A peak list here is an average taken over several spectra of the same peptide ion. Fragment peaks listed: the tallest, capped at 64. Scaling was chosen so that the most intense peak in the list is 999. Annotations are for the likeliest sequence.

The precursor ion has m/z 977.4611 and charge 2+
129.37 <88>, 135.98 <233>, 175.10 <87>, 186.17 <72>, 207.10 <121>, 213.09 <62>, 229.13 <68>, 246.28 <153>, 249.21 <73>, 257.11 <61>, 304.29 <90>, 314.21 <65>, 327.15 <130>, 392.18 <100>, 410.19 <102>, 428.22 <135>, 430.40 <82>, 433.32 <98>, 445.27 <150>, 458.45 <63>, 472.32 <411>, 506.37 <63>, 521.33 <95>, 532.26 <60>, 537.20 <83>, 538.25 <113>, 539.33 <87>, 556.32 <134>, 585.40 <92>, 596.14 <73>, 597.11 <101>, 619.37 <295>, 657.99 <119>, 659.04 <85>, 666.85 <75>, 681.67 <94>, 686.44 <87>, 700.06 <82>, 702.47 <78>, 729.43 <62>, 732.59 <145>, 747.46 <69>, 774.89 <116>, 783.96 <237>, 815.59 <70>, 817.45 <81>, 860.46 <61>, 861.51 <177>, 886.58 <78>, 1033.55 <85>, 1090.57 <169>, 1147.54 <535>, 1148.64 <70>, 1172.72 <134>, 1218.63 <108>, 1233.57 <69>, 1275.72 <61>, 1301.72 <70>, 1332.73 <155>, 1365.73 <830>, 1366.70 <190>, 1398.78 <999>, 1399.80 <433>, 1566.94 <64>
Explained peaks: 175.10 [y1], 246.28 [y2], 472.32 [y4], 585.40 [y5], 686.44 [y6], 815.59 [y7], 886.58 [y8], 1172.72 [y11], 1301.72 [y12], 1398.78 [y13], 700.06 [y13++], 213.09 [b2], 327.15 [b3], 428.22 [b4], 556.32 [b5], 229.13 [y2-NH3], 410.19 [b4-H2O], 538.25 [b5-H2O], 1399.80 [y13 13C]
Candidate: PDNTQPEGTQAETIPEAR (secure, 99%)
Elemental formula: C80H128N24O33
Calculated mass: 1952.9076 Da
Matched intensity: 37%
Backbone bonds with an ion: 13 of 17

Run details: organism=Zea mays. Ions fragmented via HCD. Fragment tolerance: 0.5 m/z.